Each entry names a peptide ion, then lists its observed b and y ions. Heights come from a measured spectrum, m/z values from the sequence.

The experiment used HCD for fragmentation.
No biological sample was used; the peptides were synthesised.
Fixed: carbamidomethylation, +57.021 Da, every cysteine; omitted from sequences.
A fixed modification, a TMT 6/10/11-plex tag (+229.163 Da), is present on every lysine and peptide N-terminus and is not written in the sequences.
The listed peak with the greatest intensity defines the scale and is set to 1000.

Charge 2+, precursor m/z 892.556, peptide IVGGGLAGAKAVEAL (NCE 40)
1. picco 132.102 int. 30 (y1)
2. picco 343.254 int. 1000 (b1)
3. picco 442.323 int. 390 (b2)
4. picco 499.344 int. 170 (b3)
5. picco 556.366 int. 130 (b4)
6. picco 613.387 int. 360 (b5)
7. picco 641.916 int. 360 (b10++)
8. picco 677.435 int. 290 (b11++)
9. picco 726.471 int. 250 (b6)
10. picco 726.969 int. 140 (b12++)
11. picco 791.490 int. 130 (b13++)
12. picco 797.508 int. 240 (b7)
13. picco 827.009 int. 40 (b14++)
14. picco 854.530 int. 180 (b8)
15. picco 859.545 int. 90 (y6)
16. picco 925.567 int. 150 (b9)
17. picco 987.604 int. 90 (y8)
18. picco 1058.641 int. 60 (y9)
19. picco 1342.789 int. 70 (y13)
20. picco 1441.858 int. 60 (y14)

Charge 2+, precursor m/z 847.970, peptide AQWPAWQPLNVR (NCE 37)
1. picco 175.119 int. 250 (y1)
2. picco 274.187 int. 50 (y2)
3. picco 301.207 int. 560 (b1)
4. picco 388.230 int. 40 (y3)
5. picco 429.266 int. 1000 (b2)
6. picco 540.801 int. 10 (y9++)
7. picco 598.367 int. 290 (y5)
8. picco 615.345 int. 440 (b3)
9. picco 712.398 int. 30 (b4)
10. picco 726.426 int. 80 (y6)
11. picco 783.435 int. 290 (b5)
12. picco 912.505 int. 100 (y7)
13. picco 969.514 int. 140 (b6)
14. picco 983.542 int. 80 (y8)
15. picco 1080.595 int. 730 (y9)
16. picco 1097.573 int. 150 (b7)
17. picco 1266.674 int. 190 (y10)
18. picco 1307.710 int. 10 (b9)
19. picco 1394.733 int. 100 (y11)
20. picco 1520.821 int. 50 (b11)

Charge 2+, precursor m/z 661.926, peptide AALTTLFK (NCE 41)
1. picco 301.207 int. 800 (b1)
2. picco 372.244 int. 1000 (b2)
3. picco 376.276 int. 690 (y1)
4. picco 485.328 int. 630 (b3)
5. picco 523.344 int. 730 (y2)
6. picco 586.376 int. 400 (b4)
7. picco 636.428 int. 410 (y3)
8. picco 687.424 int. 510 (b5)
9. picco 737.476 int. 340 (y4)
10. picco 800.508 int. 370 (b6)
11. picco 838.524 int. 450 (y5)
12. picco 947.576 int. 190 (b7)
13. picco 951.608 int. 190 (y6)
14. picco 1022.645 int. 230 (y7)

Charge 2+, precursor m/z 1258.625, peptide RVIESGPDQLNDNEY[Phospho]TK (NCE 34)
1. picco 376.276 int. 510 (y1)
2. picco 386.271 int. 270 (b1)
3. picco 477.323 int. 230 (y2)
4. picco 485.340 int. 110 (b2)
5. picco 598.424 int. 180 (b3)
6. picco 720.353 int. 220 (y3)
7. picco 727.466 int. 420 (b4)
8. picco 777.410 int. 40 (b12++)
9. picco 814.498 int. 140 (b5)
10. picco 849.396 int. 50 (y4)
11. picco 871.520 int. 100 (b6)
12. picco 963.439 int. 620 (y5)
13. picco 1078.466 int. 100 (y6)
14. picco 1083.600 int. 1000 (b8)
15. picco 1192.508 int. 50 (y7)
16. picco 1211.658 int. 50 (b9)
17. picco 1553.812 int. 200 (b12)